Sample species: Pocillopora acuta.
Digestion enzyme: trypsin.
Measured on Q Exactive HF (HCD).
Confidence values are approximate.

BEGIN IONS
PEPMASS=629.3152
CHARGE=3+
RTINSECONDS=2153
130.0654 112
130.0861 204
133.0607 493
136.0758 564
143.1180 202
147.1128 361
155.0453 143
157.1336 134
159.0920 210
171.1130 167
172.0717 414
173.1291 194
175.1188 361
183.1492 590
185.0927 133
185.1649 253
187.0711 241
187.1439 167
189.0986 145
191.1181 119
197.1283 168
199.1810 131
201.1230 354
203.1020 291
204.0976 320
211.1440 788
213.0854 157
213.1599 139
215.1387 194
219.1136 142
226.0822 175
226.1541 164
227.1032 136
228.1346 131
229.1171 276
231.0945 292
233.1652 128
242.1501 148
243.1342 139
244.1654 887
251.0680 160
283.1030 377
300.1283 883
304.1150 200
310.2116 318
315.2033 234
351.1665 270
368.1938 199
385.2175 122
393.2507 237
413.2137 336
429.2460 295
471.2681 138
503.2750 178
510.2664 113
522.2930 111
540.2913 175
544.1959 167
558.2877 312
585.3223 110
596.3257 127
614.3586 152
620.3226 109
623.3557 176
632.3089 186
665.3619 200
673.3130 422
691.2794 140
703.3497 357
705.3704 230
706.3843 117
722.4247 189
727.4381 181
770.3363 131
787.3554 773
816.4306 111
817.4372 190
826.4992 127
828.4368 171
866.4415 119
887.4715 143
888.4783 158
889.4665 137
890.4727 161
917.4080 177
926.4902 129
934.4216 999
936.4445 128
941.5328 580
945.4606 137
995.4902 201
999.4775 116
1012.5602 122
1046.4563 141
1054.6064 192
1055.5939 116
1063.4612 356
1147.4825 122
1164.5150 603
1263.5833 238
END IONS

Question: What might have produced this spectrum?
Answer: GNQLPLVTEFNDENAPK
Match confidence: near certain

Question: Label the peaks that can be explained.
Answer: 147.1128 [y1], 244.1654 [y2], 315.2033 [y3], 429.2460 [y4], 558.2877 [y5], 673.3130 [y6], 787.3554 [y7], 934.4216 [y8], 1063.4612 [y9], 1164.5150 [y10], 1263.5833 [y11], 172.0717 [b2], 300.1283 [b3], 413.2137 [b4], 510.2664 [b5], 623.3557 [b6], 722.4247 [b7], 130.0861 [y1-NH3], 226.1541 [y2-H2O], 770.3363 [y7-NH3], 917.4080 [y8-NH3], 1147.4825 [y10-NH3], 155.0453 [b2-NH3], 283.1030 [b3-NH3], 385.2175 [a4], 310.2116 [int. PLV]

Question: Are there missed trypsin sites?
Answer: None.

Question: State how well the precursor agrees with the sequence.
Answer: The calculated m/z equals 629.3145; accordingly, the error equals +1.1 ppm.

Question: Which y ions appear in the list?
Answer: y1, y2, y3, y4, y5, y6, y7, y8, y9, y10 and y11.